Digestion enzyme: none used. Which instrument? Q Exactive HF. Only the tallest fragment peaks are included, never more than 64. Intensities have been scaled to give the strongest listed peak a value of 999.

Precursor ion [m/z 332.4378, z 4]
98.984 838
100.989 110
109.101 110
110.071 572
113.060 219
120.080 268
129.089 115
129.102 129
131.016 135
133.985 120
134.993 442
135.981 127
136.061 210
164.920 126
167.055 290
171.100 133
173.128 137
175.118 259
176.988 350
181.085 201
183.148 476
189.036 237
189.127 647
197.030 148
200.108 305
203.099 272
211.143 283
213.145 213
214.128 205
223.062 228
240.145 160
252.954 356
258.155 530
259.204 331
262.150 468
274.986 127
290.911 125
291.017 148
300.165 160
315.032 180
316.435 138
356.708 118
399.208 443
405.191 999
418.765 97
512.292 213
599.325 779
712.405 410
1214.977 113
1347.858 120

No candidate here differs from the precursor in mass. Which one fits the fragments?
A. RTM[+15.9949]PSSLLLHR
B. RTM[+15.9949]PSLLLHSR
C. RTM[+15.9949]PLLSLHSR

RTM[+15.9949]PLLSLHSR, candidate C. The counts of b and y ions that match are 4 for A, 8 for B and 12 for C.

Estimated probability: 99%
Marked peaks: 110.071 = immonium H; 175.118 = y_1; 183.148 = PL-CO internal; 200.108 = y_3^2+; 203.099 = b_3^2+; 211.143 = PL internal; 240.145 = b_2-H2O; 258.155 = b_2; 262.150 = y_2; 300.165 = y_5^2+; 316.435 = prec-CH4SO^4+; 356.708 = y_6^2+; 399.208 = y_3; 405.191 = b_3; 512.292 = y_4; 599.325 = y_5; 712.405 = y_6